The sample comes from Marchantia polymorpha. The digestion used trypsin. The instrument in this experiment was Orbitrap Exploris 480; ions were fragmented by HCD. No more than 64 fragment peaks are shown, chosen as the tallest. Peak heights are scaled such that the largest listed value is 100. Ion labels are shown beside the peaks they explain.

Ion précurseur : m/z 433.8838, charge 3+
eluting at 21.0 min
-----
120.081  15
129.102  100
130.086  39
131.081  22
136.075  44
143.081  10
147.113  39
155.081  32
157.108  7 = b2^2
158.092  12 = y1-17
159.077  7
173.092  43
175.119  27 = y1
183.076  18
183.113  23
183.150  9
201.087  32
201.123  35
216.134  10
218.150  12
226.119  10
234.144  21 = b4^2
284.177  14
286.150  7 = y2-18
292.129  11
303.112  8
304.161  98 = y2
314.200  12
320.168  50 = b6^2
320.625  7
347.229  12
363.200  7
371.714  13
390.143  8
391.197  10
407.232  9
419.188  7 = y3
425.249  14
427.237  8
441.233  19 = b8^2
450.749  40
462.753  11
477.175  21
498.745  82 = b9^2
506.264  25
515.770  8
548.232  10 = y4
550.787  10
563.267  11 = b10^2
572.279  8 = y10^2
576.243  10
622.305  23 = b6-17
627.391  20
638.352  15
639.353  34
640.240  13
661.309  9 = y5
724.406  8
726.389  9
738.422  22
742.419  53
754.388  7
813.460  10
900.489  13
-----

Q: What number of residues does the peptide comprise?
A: It has 11 residues.

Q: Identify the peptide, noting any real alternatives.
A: RRPGGDLEDER [0.99]

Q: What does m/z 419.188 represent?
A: What appears at m/z 419.188 is y3, namely the last 3 residues (DER), charge 1+.

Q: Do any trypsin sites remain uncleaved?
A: Uncut after R1; total 1.

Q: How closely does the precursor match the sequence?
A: Computed m/z 433.8849, giving -2.4 ppm error.